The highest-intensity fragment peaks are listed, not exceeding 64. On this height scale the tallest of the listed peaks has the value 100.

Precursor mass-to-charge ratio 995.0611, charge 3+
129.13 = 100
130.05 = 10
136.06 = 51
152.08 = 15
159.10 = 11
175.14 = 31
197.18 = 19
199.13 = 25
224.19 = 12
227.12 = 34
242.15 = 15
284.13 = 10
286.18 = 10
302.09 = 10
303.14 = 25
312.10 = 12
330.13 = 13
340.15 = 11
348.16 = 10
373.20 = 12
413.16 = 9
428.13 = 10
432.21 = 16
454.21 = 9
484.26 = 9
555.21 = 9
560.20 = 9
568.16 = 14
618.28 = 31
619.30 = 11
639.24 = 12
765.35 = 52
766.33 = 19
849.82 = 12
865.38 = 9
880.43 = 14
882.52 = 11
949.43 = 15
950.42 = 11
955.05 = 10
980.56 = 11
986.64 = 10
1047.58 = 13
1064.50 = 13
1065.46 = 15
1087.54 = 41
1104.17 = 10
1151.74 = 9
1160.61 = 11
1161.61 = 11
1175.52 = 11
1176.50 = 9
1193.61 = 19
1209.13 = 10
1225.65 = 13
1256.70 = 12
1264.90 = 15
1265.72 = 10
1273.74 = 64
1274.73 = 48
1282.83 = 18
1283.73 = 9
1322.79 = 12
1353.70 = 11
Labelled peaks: 175.14: y1, 303.14: y2, 152.08: y2^2, 432.21: y3, 618.28: y5, 765.35: y6, 880.43: y7, 242.15: b2, 348.16: b6^2, 286.18: y2-17, 949.43: y8-98, 1064.50: y9-98, 224.19: b2-18, 1322.79: y21-98^2 or y20^2, 159.10: imm(W), 619.30: y5 isotope, 766.33: y6 isotope, 950.42: y8-98 isotope
Possible sequences:
* KLPELNWRS(ph)DEEDEDS(ph)DFGEEQR: 0.99
Modified residues: phosphorylation on S9 and phosphorylation on S16 | Formula: C118H177N33O54P2 | Intensity explained: 29% | Backbone bonds with an ion: 8 of 22 | From protein: Glycerol-3-phosphate acyltransferase 1, mitochondrial (Gpam, Q61586) | Residues: 679-701 | Organism: Mus musculus | Precursor neutral mass: 2982.161 Da | Stretches of unproven order: K1-L2, P3-N6, W7-S16, G19-E20

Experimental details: Sample: Mus musculus. MS/MS acquired on Orbitrap Fusion Lumos. The fragment scans are low resolution (about ±0.5 m/z).